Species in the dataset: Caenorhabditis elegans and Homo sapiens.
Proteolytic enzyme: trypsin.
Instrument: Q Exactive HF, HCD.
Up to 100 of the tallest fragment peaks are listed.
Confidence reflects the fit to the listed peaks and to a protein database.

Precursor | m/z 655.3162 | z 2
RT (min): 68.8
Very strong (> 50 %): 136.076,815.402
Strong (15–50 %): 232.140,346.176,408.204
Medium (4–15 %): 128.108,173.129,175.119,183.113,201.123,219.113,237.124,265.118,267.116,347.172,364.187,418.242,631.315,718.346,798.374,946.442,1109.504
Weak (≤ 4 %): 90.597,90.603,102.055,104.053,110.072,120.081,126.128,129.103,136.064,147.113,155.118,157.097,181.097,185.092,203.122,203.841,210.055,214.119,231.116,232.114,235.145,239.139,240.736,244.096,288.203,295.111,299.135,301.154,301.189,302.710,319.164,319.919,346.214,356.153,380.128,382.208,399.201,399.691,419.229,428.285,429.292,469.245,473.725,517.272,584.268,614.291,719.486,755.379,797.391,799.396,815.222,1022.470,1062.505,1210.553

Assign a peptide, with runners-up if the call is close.
  VTYMPSNGIDGR (0.99)

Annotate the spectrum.
104.053 -> imm(M), 136.076 -> imm(Y), 157.097 -> int PS-CO, 173.129 -> a2, 175.119 -> y1, 183.113 -> b2-H2O, 185.092 -> int PS, 201.123 -> b2, 232.140 -> y2, 237.124 -> int TY-CO, 265.118 -> int TY, 267.116 -> int YM-CO, 295.111 -> int YM, 299.135 -> int PSN, 346.176 -> b3-H2O, 364.187 -> b3, 399.201 -> y8-H2O 2+, 399.691 -> y8-NH3 2+, 408.204 -> y8 2+, 473.725 -> y9 2+, 517.272 -> y5, 584.268 -> int PSNGID, 614.291 -> y6-NH3, 631.315 -> y6, 718.346 -> y7, 797.391 -> y8-H2O, 798.374 -> y8-NH3, 815.402 -> y8, 946.442 -> y9, 1109.504 -> y10, 1210.553 -> y11

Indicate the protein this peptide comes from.
Sodium/potassium-transporting ATPase subunit beta-1 (nkb-1, Q93235, Caenorhabditis elegans), residues 242 to 253.